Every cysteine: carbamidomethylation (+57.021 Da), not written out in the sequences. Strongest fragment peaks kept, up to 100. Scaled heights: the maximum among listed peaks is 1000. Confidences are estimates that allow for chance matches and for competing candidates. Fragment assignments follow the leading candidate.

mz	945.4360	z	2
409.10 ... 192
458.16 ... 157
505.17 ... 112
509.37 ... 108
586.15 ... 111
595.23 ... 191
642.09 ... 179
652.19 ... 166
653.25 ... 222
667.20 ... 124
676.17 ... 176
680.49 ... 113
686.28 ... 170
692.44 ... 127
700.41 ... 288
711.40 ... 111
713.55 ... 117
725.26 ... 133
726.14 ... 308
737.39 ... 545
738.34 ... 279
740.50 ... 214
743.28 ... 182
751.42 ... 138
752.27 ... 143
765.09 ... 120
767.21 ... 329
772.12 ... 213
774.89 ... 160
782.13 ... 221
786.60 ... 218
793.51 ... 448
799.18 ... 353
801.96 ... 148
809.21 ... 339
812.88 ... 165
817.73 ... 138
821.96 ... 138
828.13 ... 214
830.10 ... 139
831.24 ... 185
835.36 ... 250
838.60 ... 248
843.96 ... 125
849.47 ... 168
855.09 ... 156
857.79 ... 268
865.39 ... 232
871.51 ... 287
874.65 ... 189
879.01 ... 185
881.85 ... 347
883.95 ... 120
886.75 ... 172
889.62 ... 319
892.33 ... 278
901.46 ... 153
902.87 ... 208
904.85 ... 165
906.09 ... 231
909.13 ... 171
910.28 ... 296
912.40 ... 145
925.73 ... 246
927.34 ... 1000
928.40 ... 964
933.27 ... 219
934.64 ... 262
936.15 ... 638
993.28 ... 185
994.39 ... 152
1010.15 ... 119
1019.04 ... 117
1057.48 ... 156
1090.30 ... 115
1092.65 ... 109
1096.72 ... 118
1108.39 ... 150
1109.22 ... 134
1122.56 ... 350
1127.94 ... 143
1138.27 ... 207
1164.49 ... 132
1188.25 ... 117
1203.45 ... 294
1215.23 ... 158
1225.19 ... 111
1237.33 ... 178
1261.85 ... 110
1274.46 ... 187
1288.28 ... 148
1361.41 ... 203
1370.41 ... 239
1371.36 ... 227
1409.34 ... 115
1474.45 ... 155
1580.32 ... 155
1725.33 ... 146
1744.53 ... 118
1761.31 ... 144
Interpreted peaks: 409.10: y3 +VYK | 652.19: y5 +KD | 767.21: y6 +D | 667.20: b6 | 936.15: prec-H2O(2+)
Match: [+42.0106]-SSSSEFDDIIDKDVYK
Confidence: highly likely, 90%
Modified residues: acetylation on the N-terminus; Chemical formula: C82H124N18O33; Monoisotopic mass: 1888.8578 Da; Mass error: -0.2 ppm; Matched intensity: 7%; Bond coverage: 4 of 15; Protein match: NADP-dependent glyceraldehyde-3-phosphate dehydrogenase (KP509_10G088600, A0A8T2U1G0); Location: 2-17; Taxon: Ceratopteris richardii; Precursor neutral mass: 1888.857 Da; Residues whose order the peaks leave open: S1-F6, D7-I10, K12-D13, V14-K16

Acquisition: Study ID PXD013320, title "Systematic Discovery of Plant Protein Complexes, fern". The sample analysed here came from Ceratopteris richardii. Experimental condition: run type: fraction series; material: frond extract; extract: native extract, size exclusion chromatography. The digesting enzyme was trypsin. The experiment used Orbitrap Fusion as its mass spectrometer. Low-resolution MS/MS; allow 0.5 m/z on fragment masses.